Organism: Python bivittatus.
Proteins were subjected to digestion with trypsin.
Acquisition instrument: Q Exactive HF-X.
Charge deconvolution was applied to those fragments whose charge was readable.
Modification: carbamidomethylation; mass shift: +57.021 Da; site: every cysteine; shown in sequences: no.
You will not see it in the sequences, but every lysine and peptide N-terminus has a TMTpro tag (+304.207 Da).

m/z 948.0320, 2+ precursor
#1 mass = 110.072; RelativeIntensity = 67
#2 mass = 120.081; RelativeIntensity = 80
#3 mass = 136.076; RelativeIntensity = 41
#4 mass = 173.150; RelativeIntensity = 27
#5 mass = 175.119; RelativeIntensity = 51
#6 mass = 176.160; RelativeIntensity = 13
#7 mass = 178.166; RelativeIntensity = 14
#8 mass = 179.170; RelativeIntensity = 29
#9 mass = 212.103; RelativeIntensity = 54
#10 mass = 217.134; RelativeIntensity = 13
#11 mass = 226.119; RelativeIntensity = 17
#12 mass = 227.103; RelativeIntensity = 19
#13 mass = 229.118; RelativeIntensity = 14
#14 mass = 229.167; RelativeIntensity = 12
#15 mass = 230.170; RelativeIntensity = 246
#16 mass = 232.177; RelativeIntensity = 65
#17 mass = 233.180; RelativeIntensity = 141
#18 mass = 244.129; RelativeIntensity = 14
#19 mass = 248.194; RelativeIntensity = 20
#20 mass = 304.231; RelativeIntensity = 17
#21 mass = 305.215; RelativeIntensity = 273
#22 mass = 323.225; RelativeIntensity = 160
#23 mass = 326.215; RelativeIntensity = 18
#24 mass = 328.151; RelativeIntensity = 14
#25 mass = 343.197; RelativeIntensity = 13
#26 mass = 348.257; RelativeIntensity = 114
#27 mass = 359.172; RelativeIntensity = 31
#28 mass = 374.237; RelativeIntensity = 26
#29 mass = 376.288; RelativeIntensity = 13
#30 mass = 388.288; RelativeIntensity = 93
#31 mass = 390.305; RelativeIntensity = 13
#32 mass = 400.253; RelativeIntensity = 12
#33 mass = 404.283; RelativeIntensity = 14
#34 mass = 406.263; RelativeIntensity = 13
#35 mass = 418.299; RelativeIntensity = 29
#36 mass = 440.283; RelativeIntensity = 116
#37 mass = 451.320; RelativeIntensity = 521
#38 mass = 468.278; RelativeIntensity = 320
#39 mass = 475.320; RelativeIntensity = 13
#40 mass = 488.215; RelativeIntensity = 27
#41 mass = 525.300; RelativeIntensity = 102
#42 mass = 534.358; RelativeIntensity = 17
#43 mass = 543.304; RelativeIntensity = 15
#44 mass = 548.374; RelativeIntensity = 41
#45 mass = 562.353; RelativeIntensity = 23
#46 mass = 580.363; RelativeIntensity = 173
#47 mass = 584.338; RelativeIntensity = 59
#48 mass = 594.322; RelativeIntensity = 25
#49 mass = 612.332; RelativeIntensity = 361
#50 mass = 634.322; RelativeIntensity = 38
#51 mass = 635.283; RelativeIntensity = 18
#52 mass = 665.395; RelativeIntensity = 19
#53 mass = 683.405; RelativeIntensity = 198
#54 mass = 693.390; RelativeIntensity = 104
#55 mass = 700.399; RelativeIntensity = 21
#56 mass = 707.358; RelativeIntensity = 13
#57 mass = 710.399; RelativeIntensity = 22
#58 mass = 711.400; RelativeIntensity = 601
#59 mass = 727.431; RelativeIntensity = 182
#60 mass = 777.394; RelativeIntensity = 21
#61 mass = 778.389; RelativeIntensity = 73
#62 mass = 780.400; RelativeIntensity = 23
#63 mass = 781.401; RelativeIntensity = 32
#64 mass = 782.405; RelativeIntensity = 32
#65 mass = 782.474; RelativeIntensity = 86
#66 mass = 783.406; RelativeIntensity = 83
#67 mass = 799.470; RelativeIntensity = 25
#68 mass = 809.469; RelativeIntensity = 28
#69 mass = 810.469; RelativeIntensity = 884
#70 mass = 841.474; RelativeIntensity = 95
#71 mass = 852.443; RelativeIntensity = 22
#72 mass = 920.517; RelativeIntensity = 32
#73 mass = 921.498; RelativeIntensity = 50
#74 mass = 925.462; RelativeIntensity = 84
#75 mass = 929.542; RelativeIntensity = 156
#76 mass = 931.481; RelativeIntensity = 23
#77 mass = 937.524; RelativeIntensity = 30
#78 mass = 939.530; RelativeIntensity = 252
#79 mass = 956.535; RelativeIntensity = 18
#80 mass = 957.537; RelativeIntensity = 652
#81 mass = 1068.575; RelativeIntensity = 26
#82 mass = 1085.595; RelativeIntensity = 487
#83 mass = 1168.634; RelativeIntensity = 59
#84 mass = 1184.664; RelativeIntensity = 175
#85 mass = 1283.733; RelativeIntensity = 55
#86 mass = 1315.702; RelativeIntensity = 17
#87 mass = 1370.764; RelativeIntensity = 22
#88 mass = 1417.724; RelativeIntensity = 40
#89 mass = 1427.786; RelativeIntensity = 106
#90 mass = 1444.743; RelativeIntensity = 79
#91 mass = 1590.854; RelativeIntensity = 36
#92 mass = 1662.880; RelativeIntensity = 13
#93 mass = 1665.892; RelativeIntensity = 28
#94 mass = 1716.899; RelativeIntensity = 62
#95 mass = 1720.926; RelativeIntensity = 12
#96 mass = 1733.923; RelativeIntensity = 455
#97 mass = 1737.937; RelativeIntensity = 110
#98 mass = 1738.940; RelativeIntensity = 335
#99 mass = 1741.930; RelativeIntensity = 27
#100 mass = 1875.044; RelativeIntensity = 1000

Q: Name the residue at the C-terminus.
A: K, that is, lysine.

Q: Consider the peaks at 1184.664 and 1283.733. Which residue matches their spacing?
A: Measured gap 99.069 versus residue mass 99.068: a match to valine (V).

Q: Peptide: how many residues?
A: Peptide length = 11 residues.

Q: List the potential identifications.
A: YGSVVFPNFEK
How sure: 99%

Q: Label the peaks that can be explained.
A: {"imm(F)": 120.081, "imm(Y)": 136.076, "int PN": 212.103, "int GSV-H2O": 226.119, "int GSV": 244.129, "whole tag": 305.215, "int GSVV": 343.197, "int FPN": 359.172, "a1": 440.283, "y1": 451.320, "b1": 468.278, "int PNFE": 488.215, "b2": 525.300, "y6++": 543.304, "y2-H2O": 562.353, "y2": 580.363, "a3": 584.338, "b3-H2O": 594.322, "b3": 612.332, "a4": 683.405, "b4-H2O": 693.390, "y3-NH3": 710.399, "b4": 711.400, "y3": 727.431, "a5": 782.474, "b5": 810.469, "y4": 841.474, "y5-H2O": 920.517, "y5-NH3": 921.498, "a6": 929.542, "b6": 957.537, "y6-NH3": 1068.575, "y6": 1085.595, "b8": 1168.634, "y7": 1184.664, "y8": 1283.733, "b9": 1315.702, "y9": 1370.764, "y10": 1427.786, "b10": 1444.743}

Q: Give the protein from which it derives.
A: Alkylglycerone-phosphate synthase (AGPS, A0A9F2QC21), residues 366 to 376.

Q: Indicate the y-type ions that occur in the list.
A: y1, y2, y3, y4, y6, y7, y8, y9 and y10.